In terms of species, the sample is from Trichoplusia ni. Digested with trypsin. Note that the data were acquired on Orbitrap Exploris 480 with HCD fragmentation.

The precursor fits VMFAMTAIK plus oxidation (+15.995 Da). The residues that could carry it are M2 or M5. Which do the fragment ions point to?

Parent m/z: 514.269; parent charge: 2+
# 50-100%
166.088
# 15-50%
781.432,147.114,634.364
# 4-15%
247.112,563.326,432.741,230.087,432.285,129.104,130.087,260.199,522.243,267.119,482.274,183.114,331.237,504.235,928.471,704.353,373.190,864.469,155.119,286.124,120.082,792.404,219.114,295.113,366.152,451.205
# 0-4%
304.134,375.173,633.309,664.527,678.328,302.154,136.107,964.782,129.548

The modified site is M2, giving VM(+15.99)FAMTAIK. Supporting ion data: b2 at 247.112, y6 at 634.364 and y7 at 781.432. Fit: M2, not M5.

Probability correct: 99%
Marked peaks: 120.082 -> immonium F; 129.104 -> y1-H2O; 130.087 -> y1-NH3; 147.114 -> y1; 183.114 -> b2-CH4SO; 219.114 -> internal-FA; 247.112 -> b2; 260.199 -> y2; 267.119 -> internal-M(+15.99)F-CO; 286.124 -> internal-AMT-H2O; 295.113 -> internal-M(+15.99)F; 304.134 -> internal-AMT; 331.237 -> y3; 366.152 -> internal-M(+15.99)FA; 375.173 -> internal-AMTA; 432.285 -> y4; 451.205 -> internal-FAMT; 482.274 -> precursor-CH4SO(2+); 563.326 -> y5; 633.309 -> b6-CH4SO; 634.364 -> y6; 704.353 -> b7-CH4SO; 781.432 -> y7; 864.469 -> y8-CH4SO; 928.471 -> y8